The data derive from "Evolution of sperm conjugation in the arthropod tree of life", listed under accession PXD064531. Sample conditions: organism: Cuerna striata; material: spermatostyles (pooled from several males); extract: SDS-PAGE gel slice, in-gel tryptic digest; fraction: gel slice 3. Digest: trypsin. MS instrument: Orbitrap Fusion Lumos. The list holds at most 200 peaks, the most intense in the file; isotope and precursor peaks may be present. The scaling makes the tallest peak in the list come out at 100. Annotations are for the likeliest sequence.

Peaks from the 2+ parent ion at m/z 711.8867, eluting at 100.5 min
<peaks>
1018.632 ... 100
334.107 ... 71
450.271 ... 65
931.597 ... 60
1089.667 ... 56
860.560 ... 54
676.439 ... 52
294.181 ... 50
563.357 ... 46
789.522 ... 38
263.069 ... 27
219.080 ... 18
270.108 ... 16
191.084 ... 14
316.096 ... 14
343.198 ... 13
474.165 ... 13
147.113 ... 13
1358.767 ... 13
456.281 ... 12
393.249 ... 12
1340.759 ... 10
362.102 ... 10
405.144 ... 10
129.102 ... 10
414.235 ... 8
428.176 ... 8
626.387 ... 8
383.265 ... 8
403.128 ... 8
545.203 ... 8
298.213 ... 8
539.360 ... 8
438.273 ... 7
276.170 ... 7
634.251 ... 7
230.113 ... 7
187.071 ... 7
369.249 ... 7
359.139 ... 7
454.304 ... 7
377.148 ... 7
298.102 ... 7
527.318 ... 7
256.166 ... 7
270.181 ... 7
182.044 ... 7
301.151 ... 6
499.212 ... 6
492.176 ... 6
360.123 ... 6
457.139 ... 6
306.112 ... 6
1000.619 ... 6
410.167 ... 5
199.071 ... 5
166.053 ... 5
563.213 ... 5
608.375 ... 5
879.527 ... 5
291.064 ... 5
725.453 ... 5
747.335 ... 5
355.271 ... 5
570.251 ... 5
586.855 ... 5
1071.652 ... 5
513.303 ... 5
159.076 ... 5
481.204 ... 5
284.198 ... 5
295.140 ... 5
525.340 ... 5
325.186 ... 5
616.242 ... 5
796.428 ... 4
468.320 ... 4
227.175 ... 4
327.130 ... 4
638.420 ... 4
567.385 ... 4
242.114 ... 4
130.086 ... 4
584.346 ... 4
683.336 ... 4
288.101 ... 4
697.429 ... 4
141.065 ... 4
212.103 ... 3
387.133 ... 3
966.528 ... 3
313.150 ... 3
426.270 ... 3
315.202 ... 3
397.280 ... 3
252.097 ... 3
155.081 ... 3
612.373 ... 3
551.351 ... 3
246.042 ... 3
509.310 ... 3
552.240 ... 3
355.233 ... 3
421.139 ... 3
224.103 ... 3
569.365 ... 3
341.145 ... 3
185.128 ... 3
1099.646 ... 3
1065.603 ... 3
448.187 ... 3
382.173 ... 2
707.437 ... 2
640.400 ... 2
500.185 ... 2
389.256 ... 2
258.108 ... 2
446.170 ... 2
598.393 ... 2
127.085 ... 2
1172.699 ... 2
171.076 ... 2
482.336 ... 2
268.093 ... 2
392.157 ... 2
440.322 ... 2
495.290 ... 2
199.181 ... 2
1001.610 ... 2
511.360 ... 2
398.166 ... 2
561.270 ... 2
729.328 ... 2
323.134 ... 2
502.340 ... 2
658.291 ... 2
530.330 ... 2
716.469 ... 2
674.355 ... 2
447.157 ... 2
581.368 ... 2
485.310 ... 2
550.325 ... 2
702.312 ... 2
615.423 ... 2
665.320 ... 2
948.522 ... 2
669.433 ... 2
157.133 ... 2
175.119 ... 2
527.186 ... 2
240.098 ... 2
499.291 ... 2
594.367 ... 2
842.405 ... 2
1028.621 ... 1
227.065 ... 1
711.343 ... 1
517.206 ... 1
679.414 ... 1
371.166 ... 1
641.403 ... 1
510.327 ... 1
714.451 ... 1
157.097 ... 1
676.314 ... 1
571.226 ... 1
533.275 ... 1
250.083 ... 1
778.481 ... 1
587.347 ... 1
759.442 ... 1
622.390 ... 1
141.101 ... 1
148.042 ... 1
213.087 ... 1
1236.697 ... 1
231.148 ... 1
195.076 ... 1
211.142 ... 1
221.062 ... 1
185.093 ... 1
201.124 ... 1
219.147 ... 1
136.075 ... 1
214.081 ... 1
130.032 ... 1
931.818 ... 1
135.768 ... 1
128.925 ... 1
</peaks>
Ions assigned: y1 +K at 147.113, y2 +F at 294.181, y3 +V at 393.249, y4 +G at 450.271, y5 +L at 563.357, y6 +L at 676.439, y7 +I at 789.522, y8 +A at 860.560, y9 +A at 931.597, y10 +S at 1018.632, y11 +A at 1089.667, y12 +M(ox) at 1236.697, b2 +AD at 187.071, b3 +M(ox) at 334.107, b4 +A at 405.144, b5 +S at 492.176, b6 +A at 563.213, b7 +A at 634.251, b8 +I at 747.335, y1-H2O at 129.102, y1-NH3 at 130.086, y2-H2O at 276.170, y10-H2O at 1000.619, y10-NH3 at 1001.610, y11-H2O at 1071.652, y12-CH4SO at 1172.699, b3-CH4SO at 270.108, b3-H2O at 316.096, b4-CH4SO at 341.145, b4-H2O at 387.133, b5-CH4SO at 428.176, b5-H2O at 474.165, b6-CH4SO at 499.212, b6-H2O at 545.203, b7-CH4SO at 570.251, b7-H2O at 616.242, b8-CH4SO at 683.336, b8-H2O at 729.328, b9-H2O at 842.405, b11-CH4SO at 966.528, a2 at 159.076, a3 at 306.112, a4 at 377.148, int. GV at 157.097, int. AI-CO at 157.133, int. AI at 185.128, int. M(ox)A-CO at 191.084, int. IL-CO at 199.181, int. ASA-H2O at 212.103, int. M(ox)A at 219.080, int. IL at 227.175, int. ASA at 230.113, int. AAI at 256.166, int. DM(ox) at 263.069, int. LGV at 270.181, int. LLG at 284.198, int. AIL at 298.213, int. ASAA at 301.151, int. SAAI at 343.198, int. AAIL at 369.249, int. LLGV at 383.265, int. ILLG at 397.280, int. DM(ox)AS at 421.139
Plausible peptides:
  ADM(ox)ASAAILLGVFK: 0.99
Elemental formula: C64H107N15O19S
Monoisotopic mass: 1421.7588 Da
Matched intensity: 70%
Bond coverage: 12 of 13
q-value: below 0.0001
From protein: Cytosol aminopeptidase (g.23098, A0A1B6G7K8)
Neutral mass: 1421.759 Da